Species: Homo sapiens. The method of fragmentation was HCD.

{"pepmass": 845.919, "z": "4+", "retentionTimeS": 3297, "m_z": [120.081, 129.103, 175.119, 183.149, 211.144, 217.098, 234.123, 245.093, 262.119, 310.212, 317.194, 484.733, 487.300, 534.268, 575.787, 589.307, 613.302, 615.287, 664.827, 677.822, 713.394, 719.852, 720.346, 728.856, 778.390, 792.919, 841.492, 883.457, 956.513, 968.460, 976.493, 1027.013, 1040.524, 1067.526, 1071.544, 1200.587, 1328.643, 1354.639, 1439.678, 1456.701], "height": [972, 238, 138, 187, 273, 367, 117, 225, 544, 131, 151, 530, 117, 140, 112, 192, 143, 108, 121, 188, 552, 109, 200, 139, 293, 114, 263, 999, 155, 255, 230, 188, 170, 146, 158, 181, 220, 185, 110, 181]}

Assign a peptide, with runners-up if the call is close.
FNPPHVHGIDDVTGEPLVQQEDDKPEAVAAR
Assignment confidence: 0.99

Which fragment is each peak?
y1 at 175.119, y3 at 317.194, y5 at 487.300, y7 at 713.394, y8 at 841.492, y9 at 956.513, y10 at 1071.544, y11 at 1200.587, y13 at 1456.701, y13(2+) at 728.856, y14(2+) at 778.390, y16(2+) at 883.457, y16(3+) at 589.307, y18(2+) at 976.493, y29(3+) at 1040.524, b2 at 262.119, b11(2+) at 615.287, b12 at 1328.643, b12(2+) at 664.827, b19(2+) at 1027.013, y13-NH3 at 1439.678, y13-H2O(2+) at 719.852, y13-NH3(2+) at 720.346, b2-NH3 at 245.093, a2 at 234.123, internal PL-CO at 183.149, internal PL at 211.144, internal PLV at 310.212, immonium F at 120.081